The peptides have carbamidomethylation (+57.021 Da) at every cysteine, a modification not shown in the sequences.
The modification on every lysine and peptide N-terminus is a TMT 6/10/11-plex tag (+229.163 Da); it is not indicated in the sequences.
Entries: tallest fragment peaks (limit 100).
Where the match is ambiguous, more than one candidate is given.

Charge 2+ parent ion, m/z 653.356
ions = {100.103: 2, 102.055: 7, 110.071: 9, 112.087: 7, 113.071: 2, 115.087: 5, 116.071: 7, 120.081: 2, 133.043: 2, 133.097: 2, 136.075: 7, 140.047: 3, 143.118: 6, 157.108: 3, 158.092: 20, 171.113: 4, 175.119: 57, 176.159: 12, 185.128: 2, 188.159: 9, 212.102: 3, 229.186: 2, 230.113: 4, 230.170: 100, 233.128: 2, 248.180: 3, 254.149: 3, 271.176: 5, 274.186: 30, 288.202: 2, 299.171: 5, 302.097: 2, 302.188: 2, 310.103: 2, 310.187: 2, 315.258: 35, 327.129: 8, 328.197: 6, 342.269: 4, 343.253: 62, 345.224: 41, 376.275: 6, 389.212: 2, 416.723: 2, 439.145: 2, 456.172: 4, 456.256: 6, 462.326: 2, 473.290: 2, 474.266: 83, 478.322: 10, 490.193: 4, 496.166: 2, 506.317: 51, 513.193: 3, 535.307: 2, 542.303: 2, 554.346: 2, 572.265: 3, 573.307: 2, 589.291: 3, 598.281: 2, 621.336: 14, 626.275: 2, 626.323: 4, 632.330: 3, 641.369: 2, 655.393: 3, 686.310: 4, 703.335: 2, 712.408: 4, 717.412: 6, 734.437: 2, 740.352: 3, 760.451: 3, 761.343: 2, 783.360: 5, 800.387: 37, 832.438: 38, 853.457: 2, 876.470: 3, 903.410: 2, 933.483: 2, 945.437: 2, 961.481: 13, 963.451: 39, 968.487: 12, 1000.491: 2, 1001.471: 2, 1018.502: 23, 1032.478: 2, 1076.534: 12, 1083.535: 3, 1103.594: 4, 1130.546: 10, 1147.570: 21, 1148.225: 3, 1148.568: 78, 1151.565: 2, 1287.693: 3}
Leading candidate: IYPNDEGIR (confidence 0.99)
Theoretical neutral mass: 1304.6928 Da
Intensity explained: 68%
Bond coverage: 8 of 8
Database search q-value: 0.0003
From protein: Importin 9 (NEMVEDRAFT_v1g106835, A7S6X2)
Order taken from the database: none
Assigned peaks:
ion	m/z
y1 +R	175.119
y2 +I	288.202
y3 +G	345.224
y4 +E	474.266
y5 +D	589.291
y6 +N	703.335
y7 +P	800.387
y8 +Y	963.451
b1 +I	343.253
b2 +Y	506.317
b4 +PN	717.412
b5 +D	832.438
b6 +E	961.481
b7 +G	1018.502
y1-H2O	157.108
y1-NH3	158.092
y2-NH3	271.176
y3-NH3	328.197
y4-H2O	456.256
y5-NH3	572.265
y6-NH3	686.310
y7-NH3	783.360
y8-H2O	945.437
b7-H2O	1000.491
b7-NH3	1001.471
a1	315.258
a2	478.322
a6	933.483
internal GI-CO	143.118
internal GI	171.113
internal PN	212.102
internal DEG	302.097
internal PND	327.129
internal PNDE	456.172
internal YPND	490.193
internal PNDEG	513.193
internal PNDEGI	626.275
E immonium	102.055
R-NH3 immonium	112.087
Y immonium	136.075
whole tag	230.170

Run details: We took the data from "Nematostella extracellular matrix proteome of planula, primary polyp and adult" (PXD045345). Sample species: Nematostella vectensis. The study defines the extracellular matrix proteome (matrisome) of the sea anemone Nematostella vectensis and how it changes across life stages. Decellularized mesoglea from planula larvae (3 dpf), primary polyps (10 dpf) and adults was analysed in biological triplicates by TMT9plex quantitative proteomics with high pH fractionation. Protein digestion was performed with trypsin. Data were collected on Q Exactive.